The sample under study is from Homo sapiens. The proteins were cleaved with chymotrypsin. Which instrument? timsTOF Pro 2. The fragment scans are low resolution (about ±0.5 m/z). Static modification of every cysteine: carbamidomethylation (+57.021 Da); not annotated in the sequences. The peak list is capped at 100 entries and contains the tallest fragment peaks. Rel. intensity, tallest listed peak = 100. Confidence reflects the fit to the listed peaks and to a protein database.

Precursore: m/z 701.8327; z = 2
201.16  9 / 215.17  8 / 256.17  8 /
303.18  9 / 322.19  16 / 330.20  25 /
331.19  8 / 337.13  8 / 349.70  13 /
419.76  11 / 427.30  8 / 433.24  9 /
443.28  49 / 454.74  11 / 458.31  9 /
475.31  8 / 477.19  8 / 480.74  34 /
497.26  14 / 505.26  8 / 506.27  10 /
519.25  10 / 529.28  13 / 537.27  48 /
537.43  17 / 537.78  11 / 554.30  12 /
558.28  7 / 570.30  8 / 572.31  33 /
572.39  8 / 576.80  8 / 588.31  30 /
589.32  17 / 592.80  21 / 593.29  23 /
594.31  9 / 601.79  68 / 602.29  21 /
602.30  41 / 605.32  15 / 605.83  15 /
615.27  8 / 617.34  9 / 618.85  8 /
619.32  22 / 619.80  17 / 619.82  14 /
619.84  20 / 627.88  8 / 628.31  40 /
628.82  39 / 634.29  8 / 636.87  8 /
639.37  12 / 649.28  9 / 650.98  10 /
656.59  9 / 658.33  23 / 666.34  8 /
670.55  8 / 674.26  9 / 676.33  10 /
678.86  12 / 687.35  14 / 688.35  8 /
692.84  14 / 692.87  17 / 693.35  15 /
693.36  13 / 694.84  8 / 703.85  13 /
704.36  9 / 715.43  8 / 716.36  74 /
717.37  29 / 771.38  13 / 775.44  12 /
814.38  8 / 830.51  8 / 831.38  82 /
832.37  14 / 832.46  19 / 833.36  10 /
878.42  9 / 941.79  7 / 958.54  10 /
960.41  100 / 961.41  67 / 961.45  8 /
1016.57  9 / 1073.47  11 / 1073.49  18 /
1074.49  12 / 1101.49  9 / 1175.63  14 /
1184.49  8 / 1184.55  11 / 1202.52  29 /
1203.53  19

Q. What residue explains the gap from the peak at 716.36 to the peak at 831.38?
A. The two peaks differ by 115.02; this matches aspartate (D), residue mass 115.03.

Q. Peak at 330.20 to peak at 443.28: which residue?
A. That is a gap of 113.08, so it matches leucine or isoleucine (L/I) (residue mass 113.08).

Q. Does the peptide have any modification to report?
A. None.

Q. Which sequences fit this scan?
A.
- SLELEDQERHF 0.99

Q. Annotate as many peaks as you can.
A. y2 at 303.18, y4 at 588.31, y5 at 716.36, y6 at 831.38, y7 at 960.41, y7^2+ at 480.74, y8 at 1073.49, y8^2+ at 537.27, y9 at 1202.52, y9^2+ at 601.79, y10^2+ at 658.33, b2 at 201.16, b3 at 330.20, b4 at 443.28, b5 at 572.31, b6 at 687.35, y4-18 at 570.30, y6-17 at 814.38, y9-18 at 1184.55, b5-18 at 554.30, p-18^2+ at 692.87, b6 13C at 688.35, y5 13C at 717.37, y6 13C at 832.37, y7 13C at 961.41, y8 13C at 1074.49, y9 13C at 1203.53

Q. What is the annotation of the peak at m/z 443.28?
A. The signal at m/z 443.28 is annotated b4: the first 4 residues (SLEL), charge 1+.

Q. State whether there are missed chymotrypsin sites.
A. Missed cleavages: 2; C-terminal to L2 and L4.